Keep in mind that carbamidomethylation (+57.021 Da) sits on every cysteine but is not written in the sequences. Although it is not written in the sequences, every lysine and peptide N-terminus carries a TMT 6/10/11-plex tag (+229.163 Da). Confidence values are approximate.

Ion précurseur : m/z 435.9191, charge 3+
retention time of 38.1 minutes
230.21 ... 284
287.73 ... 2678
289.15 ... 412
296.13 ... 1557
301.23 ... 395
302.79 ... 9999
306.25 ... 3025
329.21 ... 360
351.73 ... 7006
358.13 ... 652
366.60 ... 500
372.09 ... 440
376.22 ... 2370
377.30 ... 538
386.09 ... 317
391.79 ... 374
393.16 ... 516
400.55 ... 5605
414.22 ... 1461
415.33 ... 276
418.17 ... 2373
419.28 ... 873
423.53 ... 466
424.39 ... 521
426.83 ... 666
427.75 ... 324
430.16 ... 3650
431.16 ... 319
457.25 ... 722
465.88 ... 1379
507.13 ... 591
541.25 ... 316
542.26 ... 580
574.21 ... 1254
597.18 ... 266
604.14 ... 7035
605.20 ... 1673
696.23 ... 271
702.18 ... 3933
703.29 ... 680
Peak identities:
| m/z | ion |
|---|---|
| 376.22 | y1 +K |
| 507.13 | y2 +M |
| 604.14 | y3 +P |
| 302.79 | y3^2+ |
| 366.60 | y4^2+ +Q |
| 301.23 | b1 +A |
| 414.22 | b2 +L |
| 574.21 | b3 +C |
| 287.73 | b3^2+ |
| 702.18 | b4 +Q |
| 351.73 | b4^2+ |
| 400.55 | b5^2+ +P |
| 465.88 | b6^2+ +M |
| 386.09 | a2 |
| 430.16 | parent-18^3+ |
| 377.30 | y1 isotope |
| 415.33 | b2 isotope |
| 605.20 | y3 isotope |
| 703.29 | b4 isotope |
Likeliest peptide: ALCQPMK (near certain)
Modifications: only the fixed ones
Chemical formula: C51[13C]8H102N12[15N]2O14S2
Precursor mass error: +0.3 ppm
Backbone bonds with an ion: 6 of 6
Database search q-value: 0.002
Protein match: Spectrin beta chain (Sptbn2, Q68FG2)
Protein positions: 1472-1478
Species: Mus musculus
Neutral mass: 1304.735 Da

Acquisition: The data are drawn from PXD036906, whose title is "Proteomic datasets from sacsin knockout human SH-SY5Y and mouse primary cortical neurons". The sample was prepared from Mus musculus. Digestion protease: trypsin. Ion dissociation was performed by CID. Fragment masses are of low resolution, good to about 0.5 m/z.